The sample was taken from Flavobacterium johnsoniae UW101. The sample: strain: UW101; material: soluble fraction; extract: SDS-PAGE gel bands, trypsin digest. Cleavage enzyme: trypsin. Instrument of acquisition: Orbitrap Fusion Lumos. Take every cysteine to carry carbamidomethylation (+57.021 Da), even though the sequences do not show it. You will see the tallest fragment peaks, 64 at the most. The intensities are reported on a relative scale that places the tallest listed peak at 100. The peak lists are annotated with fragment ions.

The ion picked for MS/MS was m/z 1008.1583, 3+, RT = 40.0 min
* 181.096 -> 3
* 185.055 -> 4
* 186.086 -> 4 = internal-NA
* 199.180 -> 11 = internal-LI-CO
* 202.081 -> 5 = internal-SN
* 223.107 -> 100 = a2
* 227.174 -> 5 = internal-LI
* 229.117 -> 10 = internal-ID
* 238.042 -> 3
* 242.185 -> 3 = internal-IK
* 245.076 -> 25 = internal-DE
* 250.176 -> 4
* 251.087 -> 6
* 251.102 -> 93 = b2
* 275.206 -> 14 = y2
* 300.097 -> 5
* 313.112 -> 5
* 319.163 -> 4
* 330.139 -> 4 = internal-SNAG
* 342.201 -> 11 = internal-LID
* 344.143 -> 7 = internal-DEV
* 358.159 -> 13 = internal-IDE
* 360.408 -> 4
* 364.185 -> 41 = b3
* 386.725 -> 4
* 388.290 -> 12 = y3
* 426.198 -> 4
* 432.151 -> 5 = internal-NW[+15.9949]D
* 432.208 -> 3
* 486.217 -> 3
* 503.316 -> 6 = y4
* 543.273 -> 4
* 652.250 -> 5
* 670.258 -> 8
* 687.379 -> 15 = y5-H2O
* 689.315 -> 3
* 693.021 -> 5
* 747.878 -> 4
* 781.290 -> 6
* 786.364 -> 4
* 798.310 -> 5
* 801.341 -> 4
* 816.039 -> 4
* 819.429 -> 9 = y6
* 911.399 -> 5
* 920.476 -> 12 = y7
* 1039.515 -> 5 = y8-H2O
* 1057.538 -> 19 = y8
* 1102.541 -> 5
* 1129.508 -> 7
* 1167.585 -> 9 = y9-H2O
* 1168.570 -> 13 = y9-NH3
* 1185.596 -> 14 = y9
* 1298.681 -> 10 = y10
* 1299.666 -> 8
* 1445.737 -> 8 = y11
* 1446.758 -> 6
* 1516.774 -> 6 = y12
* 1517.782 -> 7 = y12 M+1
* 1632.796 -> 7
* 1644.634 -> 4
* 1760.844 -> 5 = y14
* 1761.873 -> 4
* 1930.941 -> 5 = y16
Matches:
1. SYLIDEVSNAGLEDAFIQHTNW[+15.9949]DIKK, probability 0.75
2. another sequence or form, probability 0.25
Observed mass: 3021.453 Da